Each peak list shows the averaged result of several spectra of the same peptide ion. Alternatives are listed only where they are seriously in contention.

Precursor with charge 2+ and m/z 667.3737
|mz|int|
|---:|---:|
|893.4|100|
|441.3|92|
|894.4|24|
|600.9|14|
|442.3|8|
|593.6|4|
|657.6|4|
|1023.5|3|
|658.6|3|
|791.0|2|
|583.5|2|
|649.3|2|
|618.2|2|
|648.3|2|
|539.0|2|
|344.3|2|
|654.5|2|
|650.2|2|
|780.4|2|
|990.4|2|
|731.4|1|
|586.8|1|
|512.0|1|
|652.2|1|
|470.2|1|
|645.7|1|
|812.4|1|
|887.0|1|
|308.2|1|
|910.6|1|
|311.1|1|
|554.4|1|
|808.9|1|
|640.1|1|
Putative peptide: YFIDKLLPPID, 0.99
Bond coverage: 3 of 10
Protein match: Acyl-protein thioesterase 1 (Lypla1, P70470)
Residues: 220-230
Organism: Rattus norvegicus
What each peak is: 441.3 is y_4; 442.3 is y_4 iso1; 600.9 is b_10 2+; 893.4 is b_7; 894.4 is b_7 iso1; 1023.5 is y_9

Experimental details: Species of origin: Rattus norvegicus. Fragmented by CID. Expect fragment mass errors of up to 0.5 m/z.